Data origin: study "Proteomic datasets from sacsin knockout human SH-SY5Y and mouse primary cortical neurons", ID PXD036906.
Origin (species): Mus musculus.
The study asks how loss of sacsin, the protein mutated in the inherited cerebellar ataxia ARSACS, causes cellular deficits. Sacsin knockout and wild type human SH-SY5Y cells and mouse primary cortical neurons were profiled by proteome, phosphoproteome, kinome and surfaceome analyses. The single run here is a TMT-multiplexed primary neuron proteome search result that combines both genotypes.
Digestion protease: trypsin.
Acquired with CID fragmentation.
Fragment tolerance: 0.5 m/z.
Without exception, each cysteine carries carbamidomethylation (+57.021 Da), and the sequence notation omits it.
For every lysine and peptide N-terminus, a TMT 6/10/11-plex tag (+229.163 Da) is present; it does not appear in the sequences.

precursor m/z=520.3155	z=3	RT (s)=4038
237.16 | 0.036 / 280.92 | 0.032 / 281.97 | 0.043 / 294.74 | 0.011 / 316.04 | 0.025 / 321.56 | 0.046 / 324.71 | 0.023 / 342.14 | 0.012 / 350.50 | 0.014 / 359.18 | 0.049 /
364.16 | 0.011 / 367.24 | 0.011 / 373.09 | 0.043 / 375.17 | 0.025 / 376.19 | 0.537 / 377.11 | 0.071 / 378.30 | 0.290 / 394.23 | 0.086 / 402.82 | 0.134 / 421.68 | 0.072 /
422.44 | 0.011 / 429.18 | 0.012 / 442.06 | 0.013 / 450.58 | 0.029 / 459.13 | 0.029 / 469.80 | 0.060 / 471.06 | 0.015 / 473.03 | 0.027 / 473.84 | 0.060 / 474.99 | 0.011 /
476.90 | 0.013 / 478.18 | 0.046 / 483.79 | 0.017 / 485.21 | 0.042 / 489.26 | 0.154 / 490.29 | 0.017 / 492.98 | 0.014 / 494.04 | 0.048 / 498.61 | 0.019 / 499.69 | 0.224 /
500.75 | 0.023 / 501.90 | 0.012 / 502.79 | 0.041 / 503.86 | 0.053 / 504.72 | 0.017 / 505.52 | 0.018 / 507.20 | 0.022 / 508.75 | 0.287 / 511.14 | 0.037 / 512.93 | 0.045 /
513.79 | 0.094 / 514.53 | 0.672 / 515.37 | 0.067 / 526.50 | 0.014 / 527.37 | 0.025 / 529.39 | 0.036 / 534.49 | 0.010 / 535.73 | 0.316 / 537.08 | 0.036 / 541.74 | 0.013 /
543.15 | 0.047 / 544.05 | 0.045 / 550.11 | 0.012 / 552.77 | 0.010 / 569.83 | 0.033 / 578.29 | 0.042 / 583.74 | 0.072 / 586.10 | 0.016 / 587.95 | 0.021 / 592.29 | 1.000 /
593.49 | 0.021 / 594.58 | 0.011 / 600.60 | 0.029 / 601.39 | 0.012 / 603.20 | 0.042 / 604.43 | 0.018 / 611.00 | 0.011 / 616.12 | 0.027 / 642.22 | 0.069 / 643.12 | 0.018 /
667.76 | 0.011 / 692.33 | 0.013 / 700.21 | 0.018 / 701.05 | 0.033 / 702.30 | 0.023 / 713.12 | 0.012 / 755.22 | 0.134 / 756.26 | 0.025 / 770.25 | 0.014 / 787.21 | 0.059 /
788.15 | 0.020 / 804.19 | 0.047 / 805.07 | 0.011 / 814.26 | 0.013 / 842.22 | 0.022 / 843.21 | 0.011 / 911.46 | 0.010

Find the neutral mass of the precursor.
The value is 1557.925 Da, the product of (m/z − 1.00728) and 3.

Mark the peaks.
373.09 = a2, 376.19 = y1, 377.11 = y1 isotope, 378.30 = b5^2, 394.23 = y5-NH3^2 or y5-H2O^2, 402.82 = y5^2, 459.13 = y6^2, 489.26 = y2, 490.29 = y2 isotope, 511.14 = b3-H2O, 514.53 = prec-H2O^3, 535.73 = b8^2, 592.29 = b9^2, 603.20 = y3, 642.22 = b4, 643.12 = b4 isotope, 755.22 = b5, 756.26 = b5 isotope

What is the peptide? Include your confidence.
GNQLISNNIK
Confidence: very strong